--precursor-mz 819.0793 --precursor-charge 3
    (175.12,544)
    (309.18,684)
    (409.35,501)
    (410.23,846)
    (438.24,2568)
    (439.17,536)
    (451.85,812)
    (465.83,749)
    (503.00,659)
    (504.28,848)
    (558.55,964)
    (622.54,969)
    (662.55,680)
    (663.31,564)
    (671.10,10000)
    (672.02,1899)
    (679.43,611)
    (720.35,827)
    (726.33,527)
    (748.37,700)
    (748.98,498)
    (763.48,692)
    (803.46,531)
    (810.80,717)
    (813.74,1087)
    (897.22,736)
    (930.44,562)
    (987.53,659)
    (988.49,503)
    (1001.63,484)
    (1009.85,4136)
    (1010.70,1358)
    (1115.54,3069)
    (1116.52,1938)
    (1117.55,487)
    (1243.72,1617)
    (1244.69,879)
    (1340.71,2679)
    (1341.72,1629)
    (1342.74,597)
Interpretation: GGGHEPQGPLGQPPEEELERLTK
Confidence: probable
Next best: n/a
Share of listed intensity explained: 74%
Source protein: Thyroid receptor-interacting protein 6 (Trip6, Q9Z1Y4)
Location: 243-265
Organism: Mus musculus
Measured neutral mass: 2454.216 Da
Peak identities: y10 = 1243.72, y10++ = 622.54, y11 +P = 1340.71, y11++ = 671.10, y13++ +GQ = 763.48, y16++ +GPL = 897.22, y18++ +PQ = 1009.85, b4 = 309.18, b5 +E = 438.24, b8 +PQG = 720.35, b9++ +P = 409.35, b10 +L = 930.44, b10++ = 465.83, b11 +G = 987.53, b12 +Q = 1115.54, b12++ = 558.55, a5 = 410.23, b5 iso1 = 439.17, b11 iso1 = 988.49, b12 iso1 = 1116.52, y10 iso1 = 1244.69, y11 iso1 = 1341.72

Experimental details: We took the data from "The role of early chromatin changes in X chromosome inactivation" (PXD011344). The sample was obtained from Mus musculus. Experimental condition: strain: TX1072 female embryonic stem cell line or derived clone; material: embryonic stem cell nuclear extract; extract: anti-FLAG immunoprecipitation, on-bead digest. The peptides result from digestion with trypsin. MS instrument: Orbitrap Fusion | fragmentation: HCD. The fragment scans are low resolution (about ±0.5 m/z).